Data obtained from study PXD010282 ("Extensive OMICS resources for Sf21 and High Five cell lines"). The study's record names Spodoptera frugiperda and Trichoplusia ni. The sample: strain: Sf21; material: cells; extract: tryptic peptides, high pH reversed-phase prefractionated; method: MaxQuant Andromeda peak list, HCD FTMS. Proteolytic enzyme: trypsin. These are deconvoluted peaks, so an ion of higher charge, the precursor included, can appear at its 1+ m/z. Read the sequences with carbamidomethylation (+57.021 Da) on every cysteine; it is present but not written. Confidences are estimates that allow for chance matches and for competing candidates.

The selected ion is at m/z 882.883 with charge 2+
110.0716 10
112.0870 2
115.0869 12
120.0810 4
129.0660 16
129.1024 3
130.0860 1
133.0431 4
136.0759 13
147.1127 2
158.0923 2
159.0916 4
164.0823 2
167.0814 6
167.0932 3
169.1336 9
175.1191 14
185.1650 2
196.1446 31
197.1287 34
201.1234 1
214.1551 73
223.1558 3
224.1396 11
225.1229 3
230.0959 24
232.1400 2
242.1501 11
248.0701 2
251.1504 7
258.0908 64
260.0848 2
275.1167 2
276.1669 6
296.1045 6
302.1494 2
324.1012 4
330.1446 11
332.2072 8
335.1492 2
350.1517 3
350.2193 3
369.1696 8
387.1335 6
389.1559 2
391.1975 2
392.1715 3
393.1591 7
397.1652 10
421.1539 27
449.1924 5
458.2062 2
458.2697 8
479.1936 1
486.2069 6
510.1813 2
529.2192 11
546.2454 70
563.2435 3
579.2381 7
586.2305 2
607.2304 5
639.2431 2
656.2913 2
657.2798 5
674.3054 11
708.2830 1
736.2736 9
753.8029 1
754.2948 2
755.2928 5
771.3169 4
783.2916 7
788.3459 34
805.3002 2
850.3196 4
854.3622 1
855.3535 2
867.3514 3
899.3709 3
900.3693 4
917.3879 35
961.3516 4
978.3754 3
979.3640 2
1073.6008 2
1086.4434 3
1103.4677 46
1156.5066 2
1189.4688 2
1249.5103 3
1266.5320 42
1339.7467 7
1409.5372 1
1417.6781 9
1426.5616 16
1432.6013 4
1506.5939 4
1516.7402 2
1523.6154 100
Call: QIPCYWENQPGGCR, 99%
PTMs: only the fixed ones
Formula: C75H109N23O23S2
Theoretical neutral mass: 1763.7508 Da
Cleavages seen: 12 of 13
Fragment annotation:
* 112.09 = immonium R-NH3
* 133.04 = immonium C(cam)
* 136.08 = immonium Y
* 158.09 = y1-NH3
* 159.09 = immonium W
* 175.12 = y1
* 214.16 = a2
* 224.14 = b2-H2O
* 225.12 = b2-NH3
* 230.10 = internal-PC-CO
* 242.15 = b2
* 258.09 = internal-PC
* 296.10 = internal-CY-CO
* 324.10 = internal-CY
* 335.15 = y2
* 350.15 = internal-YW
* 392.17 = y3
* 421.15 = internal-PCY
* 449.19 = y4
* 479.19 = internal-YWE
* 510.18 = internal-CYW
* 529.22 = y5-NH3
* 546.25 = y5
* 607.23 = internal-PCYW
* 657.28 = y6-NH3
* 674.31 = y6
* 736.27 = internal-PCYWE
* 753.80 = y12-NH3^2
* 771.32 = y7-NH3
* 788.35 = y7
* 850.32 = internal-PCYWEN
* 899.37 = y8-H2O
* 900.37 = y8-NH3
* 917.39 = y8
* 1086.44 = y9-NH3
* 1103.47 = y9
* 1249.51 = y10-NH3
* 1266.53 = y10
* 1409.54 = y11-NH3
* 1426.56 = y11
* 1506.59 = y12-NH3
* 1523.62 = y12